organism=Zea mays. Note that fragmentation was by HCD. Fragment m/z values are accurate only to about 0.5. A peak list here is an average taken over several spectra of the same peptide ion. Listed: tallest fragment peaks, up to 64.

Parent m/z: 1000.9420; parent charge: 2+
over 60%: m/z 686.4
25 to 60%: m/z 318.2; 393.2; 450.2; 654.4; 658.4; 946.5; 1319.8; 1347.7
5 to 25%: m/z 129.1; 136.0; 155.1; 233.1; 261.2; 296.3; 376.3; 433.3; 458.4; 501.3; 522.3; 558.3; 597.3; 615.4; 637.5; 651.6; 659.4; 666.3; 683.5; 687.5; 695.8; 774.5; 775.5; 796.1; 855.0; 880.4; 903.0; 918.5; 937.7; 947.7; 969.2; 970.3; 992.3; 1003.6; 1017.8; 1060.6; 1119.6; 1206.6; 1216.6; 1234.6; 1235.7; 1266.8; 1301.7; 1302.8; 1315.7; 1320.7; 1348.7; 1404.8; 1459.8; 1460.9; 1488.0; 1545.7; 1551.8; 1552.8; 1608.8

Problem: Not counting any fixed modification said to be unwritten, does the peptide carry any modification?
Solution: Modified: yes (oxidation on M17).

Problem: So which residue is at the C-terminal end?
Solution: N, asparagine.

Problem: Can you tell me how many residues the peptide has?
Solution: 21 residues in total.

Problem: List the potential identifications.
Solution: SRDAAGGAPYGGSSIGM[Oxidation]GPYN
Confidence in the match: very strong
Other possibilities: none found

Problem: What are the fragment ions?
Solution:
* 686.4 = b8+
* 450.2 = y4+
* 658.4 = a8+
* 1347.7 = b15+
* 946.5 = b10+
* 393.2 = y3+
* 654.4 = y6+
* 1234.6 = b14+
* 1003.6 = b11+
* 918.5 = a10+
* 687.5 = b8+ iso1
* 1404.8 = b16+
* 1348.7 = b15+ iso1
* 597.3 = y5+
* 433.3 = y4-NH3+
* 558.3 = b6+
* 501.3 = b5+
* 1551.8 = b17+
* 1552.8 = b17+ iso1
* 615.4 = b7+
* 1315.7 = y13+
* 1060.6 = b12+
* 1206.6 = a14+
* 296.3 = y2+
* 1216.6 = b14-H2O+
* 1235.7 = b14+ iso1
* 1608.8 = b18+
* 1119.6 = a13+
* 136.0 = Y immonium
* 947.7 = b10+ iso1
* 376.3 = y3-NH3+

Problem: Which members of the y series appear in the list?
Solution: y2, y3, y4, y5, y6 and y13.

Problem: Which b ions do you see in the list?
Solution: b5, b6, b7, b8, b10, b11, b12, b14, b15, b16, b17 and b18.

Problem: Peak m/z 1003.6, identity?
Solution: m/z 1003.6: b11+, the first 11 residues (SRDAAGGAPYG), charge 1+.